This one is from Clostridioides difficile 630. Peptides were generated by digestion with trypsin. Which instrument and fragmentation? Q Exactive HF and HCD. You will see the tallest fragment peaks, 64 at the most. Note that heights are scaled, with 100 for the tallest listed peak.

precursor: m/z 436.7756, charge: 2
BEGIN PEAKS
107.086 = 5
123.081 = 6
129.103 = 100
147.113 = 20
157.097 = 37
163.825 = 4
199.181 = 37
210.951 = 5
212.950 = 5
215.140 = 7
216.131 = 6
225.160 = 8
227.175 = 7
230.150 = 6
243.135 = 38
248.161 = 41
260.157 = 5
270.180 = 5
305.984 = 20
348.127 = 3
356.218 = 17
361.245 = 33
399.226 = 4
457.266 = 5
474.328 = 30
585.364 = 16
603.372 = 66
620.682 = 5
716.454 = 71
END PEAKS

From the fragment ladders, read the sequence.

A precursor at m/z 436.7756 with charge 2+ means a neutral mass of 871.537 Da.

y series, read from the C-terminus, beginning at water plus a proton (19.018):
y1 147.113: +128.095 = K
y2 248.161: +101.048 = T
y3 361.245: +113.084 = L/I
y4 474.328: +113.083 = L/I
y5 603.372: +129.044 = E
y6 716.454: +113.082 = L/I
What is left from the last y ion to MH+: 156.09 = a gap that could be R, or G + V

b-ion series, N-terminus onward, starting at 1.007 (a proton):
b? 157.097: +156.090 = a gap that could be R, or G + V
b? 270.180: +113.083 = L/I
b? 399.226: +129.046 = E

Putting the steps together: {156.090}LELLTK. This is not a full sequence. Read L as L or I.

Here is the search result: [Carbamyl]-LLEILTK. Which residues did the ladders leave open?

[Carbamyl]-L weighs 156.090, for the gap of 156.090.
Peptide mass: 871.538 Da (calculated).

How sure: 85%
Labelled peaks:
129.103  a1
147.113  y1
157.097  b1
199.181  internal IL-28
215.140  internal LT
227.175  internal IL
230.150  y2-18
243.135  internal LE
248.161  y2
270.180  b2
356.218  internal LEI
361.245  y3
399.226  b3
457.266  internal EILT
474.328  y4
585.364  y5-18
603.372  y5
716.454  y6